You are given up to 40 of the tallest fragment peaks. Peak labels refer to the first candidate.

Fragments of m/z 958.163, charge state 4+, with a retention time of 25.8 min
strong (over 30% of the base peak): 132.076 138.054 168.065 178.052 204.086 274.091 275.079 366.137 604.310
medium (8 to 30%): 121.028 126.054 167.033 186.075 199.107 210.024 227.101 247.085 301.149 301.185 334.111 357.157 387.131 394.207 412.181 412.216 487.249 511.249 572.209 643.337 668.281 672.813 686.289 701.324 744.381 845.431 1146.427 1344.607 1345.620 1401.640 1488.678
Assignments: 301.19 -> y3, 487.25 -> y4, 643.34 -> y6, 744.38 -> y7, 845.43 -> y8, 1401.64 -> y13, 701.32 -> y13²⁺, 1488.68 -> y14, 275.08 -> b2, 686.29 -> b7, 668.28 -> b7-H2O, 247.09 -> a2, 357.16 -> C[Carbamidomethyl]PV internal, 387.13 -> C[Carbamidomethyl]PE internal, 412.18 -> PEGQ internal, 412.22 -> QVSP internal, 511.25 -> PEGQV internal
Matches:
1. NC[Carbamidomethyl]PGASVPKDEC[Carbamidomethyl]C[Carbamidomethyl]PVC[Carbamidomethyl]PEGQVSPTDDQTTGVE[Carbamidomethyl]GPK [very low, 30%]
2. NC[Carbamidomethyl]PGASVPKDEC[Carbamidomethyl]C[Carbamidomethyl]PVC[Carbamidomethyl]PEGQVSPTDDQTTGVEGPK[Carbamidomethyl] [very low, 5%]

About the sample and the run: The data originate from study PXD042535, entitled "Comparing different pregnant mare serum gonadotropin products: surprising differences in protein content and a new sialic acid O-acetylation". The sample was obtained from Equus caballus. The sample: material: pregnant mare serum gonadotropin product; product: company B. Cleaved with trypsin. Instrument: Q Exactive.